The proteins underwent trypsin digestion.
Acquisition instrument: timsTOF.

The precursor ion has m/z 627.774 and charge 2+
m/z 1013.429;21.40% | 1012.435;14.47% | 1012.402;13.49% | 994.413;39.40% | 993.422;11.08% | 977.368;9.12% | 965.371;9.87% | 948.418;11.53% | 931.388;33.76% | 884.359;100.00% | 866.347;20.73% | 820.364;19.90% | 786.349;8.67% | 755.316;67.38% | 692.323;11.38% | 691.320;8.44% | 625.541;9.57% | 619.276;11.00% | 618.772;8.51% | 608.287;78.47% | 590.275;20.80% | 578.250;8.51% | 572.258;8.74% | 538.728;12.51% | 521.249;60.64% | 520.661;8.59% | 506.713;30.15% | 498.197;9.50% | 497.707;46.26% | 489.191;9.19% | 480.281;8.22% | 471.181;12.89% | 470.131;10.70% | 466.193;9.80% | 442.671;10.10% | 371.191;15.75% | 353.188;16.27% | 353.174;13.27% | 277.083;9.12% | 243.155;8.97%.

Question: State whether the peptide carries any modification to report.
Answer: Yes: oxidation on M5.

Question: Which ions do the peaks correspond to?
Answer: y5 521.25 | y6 608.29 | y7 755.32 | y8 884.36 | y9 1012.44 | y9²⁺ 506.71 | b3 371.19 | y6-H2O 590.28 | y7-CH4SO 691.32 | y8-CH4SO 820.36 | y8-H2O 866.35 | y9-CH4SO 948.42 | y9-H2O 994.41 | y9-H2O²⁺ 497.71 | y9-NH3²⁺ 498.20 | b3-H2O 353.19 | precursor-H2O²⁺ 618.77 | precursor-NH3²⁺ 619.28 | internal EM(ox) 277.08

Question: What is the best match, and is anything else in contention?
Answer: {"ELQEM(ox)STEGSK": "99%"}

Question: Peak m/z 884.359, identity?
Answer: m/z: 884.359 | Ion: y8 | Description: the last 8 residues (EMSTEGSK), charge 1+